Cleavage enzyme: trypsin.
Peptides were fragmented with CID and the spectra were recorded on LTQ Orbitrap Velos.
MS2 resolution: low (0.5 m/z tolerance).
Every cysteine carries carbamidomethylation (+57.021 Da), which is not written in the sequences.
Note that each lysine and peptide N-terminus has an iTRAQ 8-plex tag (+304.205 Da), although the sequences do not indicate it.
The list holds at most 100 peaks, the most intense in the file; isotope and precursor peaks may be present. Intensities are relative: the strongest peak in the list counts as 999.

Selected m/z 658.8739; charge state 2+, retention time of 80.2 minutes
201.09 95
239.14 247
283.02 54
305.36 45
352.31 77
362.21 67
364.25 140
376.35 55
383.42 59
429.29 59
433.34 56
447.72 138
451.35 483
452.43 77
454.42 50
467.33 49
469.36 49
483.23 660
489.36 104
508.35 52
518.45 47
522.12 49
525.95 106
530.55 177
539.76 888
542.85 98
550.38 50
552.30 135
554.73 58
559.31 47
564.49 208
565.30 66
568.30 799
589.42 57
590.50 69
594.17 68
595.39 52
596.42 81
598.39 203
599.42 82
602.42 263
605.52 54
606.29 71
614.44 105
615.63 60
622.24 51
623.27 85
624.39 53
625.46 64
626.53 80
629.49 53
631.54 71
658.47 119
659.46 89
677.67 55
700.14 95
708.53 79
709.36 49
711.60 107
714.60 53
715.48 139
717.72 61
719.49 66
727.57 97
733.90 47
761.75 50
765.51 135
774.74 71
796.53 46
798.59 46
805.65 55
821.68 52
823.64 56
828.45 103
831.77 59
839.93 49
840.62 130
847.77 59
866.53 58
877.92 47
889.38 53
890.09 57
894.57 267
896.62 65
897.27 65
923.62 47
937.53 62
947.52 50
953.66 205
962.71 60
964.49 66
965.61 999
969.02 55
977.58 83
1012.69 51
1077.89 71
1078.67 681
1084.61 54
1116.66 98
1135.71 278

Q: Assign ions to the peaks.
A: 239.14: y2+ +GY; 352.31: y3+ +I; 552.30: y5+ +EA; 715.48: y6+ +Y; 828.45: y7+ +L; 376.35: b1+ +A; 489.36: b2+ +L; 602.42: b3+ +L; 765.51: b4+ +Y; 894.57: b5+ +E; 965.61: b6+ +A; 1078.67: b7+ +I; 1135.71: b8+ +G; 923.62: y8-H2O+; 947.52: b6-H2O+; 866.53: a5+

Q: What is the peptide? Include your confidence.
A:
- ALLYEAIGY (0.99)

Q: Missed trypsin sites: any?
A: Zero.